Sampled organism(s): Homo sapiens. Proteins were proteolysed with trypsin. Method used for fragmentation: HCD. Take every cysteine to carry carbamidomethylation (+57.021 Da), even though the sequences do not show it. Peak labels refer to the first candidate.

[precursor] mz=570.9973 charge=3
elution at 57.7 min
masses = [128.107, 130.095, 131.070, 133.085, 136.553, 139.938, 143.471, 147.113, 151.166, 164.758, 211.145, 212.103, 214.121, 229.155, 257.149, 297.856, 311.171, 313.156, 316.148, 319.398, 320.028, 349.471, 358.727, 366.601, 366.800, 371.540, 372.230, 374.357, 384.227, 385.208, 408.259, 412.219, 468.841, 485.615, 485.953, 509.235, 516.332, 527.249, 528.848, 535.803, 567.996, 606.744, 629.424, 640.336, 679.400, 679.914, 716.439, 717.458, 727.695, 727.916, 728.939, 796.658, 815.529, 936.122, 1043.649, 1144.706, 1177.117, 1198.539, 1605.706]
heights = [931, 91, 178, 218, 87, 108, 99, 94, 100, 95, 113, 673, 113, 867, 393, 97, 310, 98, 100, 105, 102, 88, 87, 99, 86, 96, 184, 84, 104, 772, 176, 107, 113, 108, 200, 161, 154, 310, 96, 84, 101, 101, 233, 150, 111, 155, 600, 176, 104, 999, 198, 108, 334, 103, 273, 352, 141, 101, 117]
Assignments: 128.107 (a1); 147.113 (y1); 229.155 (a2); 257.149 (b2); 311.171 (internal PNV); 316.148 (internal VTD); 358.727 (y7^2); 408.259 (y8^2); 412.219 (internal TPNV); 485.615 (y14^3); 516.332 (y5); 527.249 (internal PNVTD); 679.400 (y13^2); 716.439 (y7); 727.916 (y14^2)
Call: (+42.01)-LTPNVTDIVSIARAAK (90%)
Elemental formula: C75H131N21O24 | Calculated monoisotopic mass: 1709.9676 Da | Precursor error: +1.5 ppm | Intensity explained: 43% | Bonds covered: 6 of 15 | From protein: Dihydropyrimidine dehydrogenase [NADP(+)] (DPYD, Q12882) | Observed mass: 1709.970 Da | Residues the ladder does not order: L1-T2, N4-I8, S10-I11, A12-A15